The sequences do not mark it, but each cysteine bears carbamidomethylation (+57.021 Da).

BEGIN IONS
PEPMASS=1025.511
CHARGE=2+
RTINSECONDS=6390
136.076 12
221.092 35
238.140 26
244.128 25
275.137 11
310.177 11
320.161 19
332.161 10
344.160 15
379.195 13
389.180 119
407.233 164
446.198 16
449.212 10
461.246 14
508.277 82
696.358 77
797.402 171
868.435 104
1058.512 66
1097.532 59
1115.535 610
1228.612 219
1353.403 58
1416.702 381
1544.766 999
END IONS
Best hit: YGVSVGASTLGW[+3.9949]ATSTTPYK (prob. 0.90)
Modifications: oxidation to kynurenine on W12 | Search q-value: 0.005 | Neutral mass: 2049.007 Da
Assigned peaks: 136.08 (immonium Y), 221.09 (b2), 244.13 (internal GVS), 310.18 (y2), 320.16 (b3), 389.18 (b4-H2O), 407.23 (y3), 508.28 (y4), 696.36 (y6), 797.40 (y7), 868.44 (y8), 1058.51 (y9), 1097.53 (y10-H2O), 1115.54 (y10), 1228.61 (y11), 1416.70 (y13), 1544.77 (y15)

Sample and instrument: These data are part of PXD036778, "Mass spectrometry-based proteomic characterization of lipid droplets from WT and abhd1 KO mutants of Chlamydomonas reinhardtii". The material is from Chlamydomonas reinhardtii. Sample details: material: isolated lipid droplets; treatment: nitrogen starvation; genotype: abhd1-2 knockout. Protein cleavage by trypsin. Instrument for these spectra: Q Exactive HF.